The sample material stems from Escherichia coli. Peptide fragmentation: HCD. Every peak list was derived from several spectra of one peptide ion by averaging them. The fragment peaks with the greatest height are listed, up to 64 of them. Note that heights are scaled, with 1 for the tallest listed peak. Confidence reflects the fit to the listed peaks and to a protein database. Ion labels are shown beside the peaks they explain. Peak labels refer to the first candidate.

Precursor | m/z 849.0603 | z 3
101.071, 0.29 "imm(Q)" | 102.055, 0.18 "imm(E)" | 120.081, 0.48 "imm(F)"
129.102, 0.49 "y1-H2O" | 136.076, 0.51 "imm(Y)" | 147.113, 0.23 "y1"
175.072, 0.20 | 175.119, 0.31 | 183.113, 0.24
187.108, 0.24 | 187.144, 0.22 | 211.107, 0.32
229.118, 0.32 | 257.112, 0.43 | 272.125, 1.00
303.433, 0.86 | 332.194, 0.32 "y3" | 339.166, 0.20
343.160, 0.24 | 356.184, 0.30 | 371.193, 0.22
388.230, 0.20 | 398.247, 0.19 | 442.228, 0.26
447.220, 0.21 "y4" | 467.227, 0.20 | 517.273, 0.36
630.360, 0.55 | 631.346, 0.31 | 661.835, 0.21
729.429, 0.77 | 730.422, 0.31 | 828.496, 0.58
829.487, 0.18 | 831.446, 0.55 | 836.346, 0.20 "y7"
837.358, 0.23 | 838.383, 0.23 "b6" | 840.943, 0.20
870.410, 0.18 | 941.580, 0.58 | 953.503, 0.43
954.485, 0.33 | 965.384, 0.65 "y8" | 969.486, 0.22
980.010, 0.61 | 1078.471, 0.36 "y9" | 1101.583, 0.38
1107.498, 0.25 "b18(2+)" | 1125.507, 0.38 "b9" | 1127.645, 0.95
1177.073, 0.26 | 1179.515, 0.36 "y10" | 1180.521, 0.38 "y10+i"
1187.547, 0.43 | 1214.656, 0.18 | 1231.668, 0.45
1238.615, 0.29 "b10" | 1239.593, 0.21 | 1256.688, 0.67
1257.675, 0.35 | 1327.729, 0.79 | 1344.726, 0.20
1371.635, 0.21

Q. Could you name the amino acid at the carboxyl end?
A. Residue: lysine (K).

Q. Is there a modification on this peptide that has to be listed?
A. Nope.

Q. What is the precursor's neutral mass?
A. Taking the proton mass 1.00728 off the m/z and then multiplying by 3 gives 2544.159 Da.

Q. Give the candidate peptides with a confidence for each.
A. YRWAFNDATLQTIEEMEDGQK - 0.99

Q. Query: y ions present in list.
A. y1, y3, y4, y7, y8, y9 and y10.

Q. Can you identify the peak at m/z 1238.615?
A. Peak m/z 1238.615 -> b10: the first 10 residues (YRWAFNDATL), charge 1+.

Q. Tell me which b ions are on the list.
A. b6, b9, b10 and b18.